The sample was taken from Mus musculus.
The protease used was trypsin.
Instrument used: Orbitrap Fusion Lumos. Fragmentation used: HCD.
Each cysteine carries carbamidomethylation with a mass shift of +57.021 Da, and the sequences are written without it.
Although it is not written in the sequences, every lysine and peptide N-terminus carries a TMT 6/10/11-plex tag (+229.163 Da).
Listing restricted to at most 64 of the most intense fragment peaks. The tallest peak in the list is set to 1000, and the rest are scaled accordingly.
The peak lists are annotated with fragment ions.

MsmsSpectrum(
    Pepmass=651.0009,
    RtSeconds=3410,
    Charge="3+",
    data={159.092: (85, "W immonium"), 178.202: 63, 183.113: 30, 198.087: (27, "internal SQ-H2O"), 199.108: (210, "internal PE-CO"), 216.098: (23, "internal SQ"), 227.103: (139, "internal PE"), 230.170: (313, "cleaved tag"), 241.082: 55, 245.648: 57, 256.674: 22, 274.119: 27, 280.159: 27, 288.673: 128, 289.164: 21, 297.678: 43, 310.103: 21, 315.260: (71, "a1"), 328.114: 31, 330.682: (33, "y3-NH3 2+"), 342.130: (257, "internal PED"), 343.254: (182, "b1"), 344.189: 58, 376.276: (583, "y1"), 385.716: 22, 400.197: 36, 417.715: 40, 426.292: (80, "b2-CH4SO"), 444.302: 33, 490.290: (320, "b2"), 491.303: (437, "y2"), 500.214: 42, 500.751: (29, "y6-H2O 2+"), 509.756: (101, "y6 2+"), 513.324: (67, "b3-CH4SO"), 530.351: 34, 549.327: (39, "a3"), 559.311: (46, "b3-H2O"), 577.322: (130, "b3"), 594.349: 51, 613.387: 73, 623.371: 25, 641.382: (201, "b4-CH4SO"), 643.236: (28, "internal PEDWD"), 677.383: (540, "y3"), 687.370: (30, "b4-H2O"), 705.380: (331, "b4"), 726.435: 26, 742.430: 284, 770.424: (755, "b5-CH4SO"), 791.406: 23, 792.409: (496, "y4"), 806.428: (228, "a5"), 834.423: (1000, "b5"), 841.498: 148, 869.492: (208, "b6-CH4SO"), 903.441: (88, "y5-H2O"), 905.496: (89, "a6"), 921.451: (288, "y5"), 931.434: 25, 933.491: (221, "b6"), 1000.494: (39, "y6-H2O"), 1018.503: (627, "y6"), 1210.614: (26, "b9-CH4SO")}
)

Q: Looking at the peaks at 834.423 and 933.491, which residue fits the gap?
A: Gap of 99.068 observed, consistent with residue mass 99.068 for valine (V).

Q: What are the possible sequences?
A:
1) LM[Oxidation]SQEVPEDWDK | 0.99

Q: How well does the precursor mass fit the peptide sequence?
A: The expected m/z is 651.0010, making the error -0.1 ppm.

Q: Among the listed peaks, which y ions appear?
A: y1, y2, y3, y4, y5 and y6.

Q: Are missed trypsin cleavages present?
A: Zero.